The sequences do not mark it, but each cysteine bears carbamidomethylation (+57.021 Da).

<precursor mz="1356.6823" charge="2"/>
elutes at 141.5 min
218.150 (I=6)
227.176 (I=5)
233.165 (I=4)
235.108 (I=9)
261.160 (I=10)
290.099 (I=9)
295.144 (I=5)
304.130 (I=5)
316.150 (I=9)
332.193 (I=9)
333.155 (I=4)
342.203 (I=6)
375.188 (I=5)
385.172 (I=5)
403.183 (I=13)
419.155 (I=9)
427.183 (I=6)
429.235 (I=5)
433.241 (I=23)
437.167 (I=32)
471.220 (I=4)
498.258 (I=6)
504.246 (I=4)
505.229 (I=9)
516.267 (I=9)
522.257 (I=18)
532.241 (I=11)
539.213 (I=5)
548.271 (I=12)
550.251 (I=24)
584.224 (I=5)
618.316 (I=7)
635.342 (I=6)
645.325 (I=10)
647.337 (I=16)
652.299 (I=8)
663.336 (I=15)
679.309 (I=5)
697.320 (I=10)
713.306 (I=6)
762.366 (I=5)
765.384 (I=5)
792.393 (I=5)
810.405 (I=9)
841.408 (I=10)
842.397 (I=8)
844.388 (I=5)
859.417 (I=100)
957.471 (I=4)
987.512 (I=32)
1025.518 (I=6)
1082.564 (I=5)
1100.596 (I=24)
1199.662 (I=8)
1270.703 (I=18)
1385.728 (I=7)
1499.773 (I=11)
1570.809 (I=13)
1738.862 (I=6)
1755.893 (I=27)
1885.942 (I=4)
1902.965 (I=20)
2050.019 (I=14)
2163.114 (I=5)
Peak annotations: 218.15 y2 +AK, 332.19 y3 +N, 433.24 y4 +T, 548.27 y5 +D, 647.34 y6 +V, 762.37 y7 +D, 859.42 y8 +P, 987.51 y9 +K, 1100.60 y10 +L, 1199.66 y11 +V, 1270.70 y12 +A, 1385.73 y13 +D, 1499.77 y14 +N, 1570.81 y15 +A, 1755.89 y17 +GQ, 1902.97 y18 +F, 2050.02 y19 +F, 1025.52 y19^2, 2163.11 y20 +L, 235.11 b2 +FS, 437.17 b4 +SD, 550.25 b5 +I, 663.34 b6 +L, 810.41 b7 +F, 957.47 b8 +F, 841.41 y8-H2O, 842.40 y8-NH3, 1738.86 y17-NH3, 1885.94 y18-NH3, 304.13 b3-H2O, 419.16 b4-H2O, 532.24 b5-H2O, 645.33 b6-H2O, 792.39 b7-H2O, 522.26 a5, 635.34 a6, 227.18 int IL, 233.17 int LF-CO, 261.16 int LF, 290.10 int SSD, 295.14 int FF, 316.15 int SDI, 333.16 int FGQ, 342.20 int DIL, 403.18 int SSDI, 427.18 int PDVD, 429.24 int SDIL
Rank 1: FSSDILFFGQANDAVLKPDVDTNAK 99%
Modified residues: none
Formula: C122H186N30O40
Bond coverage: 20 of 24
Protein: VWFA domain-containing protein (CELE_T19D12.4, O76836)
Location: 681-705
Species: Caenorhabditis elegans
Order taken from the database: F1-S2, S3-D4, G9-Q10, A24-K25

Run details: Organisms in this study: Caenorhabditis elegans and Homo sapiens. Proteolysis: trypsin. Fragmentation by HCD; spectra measured on Q Exactive HF.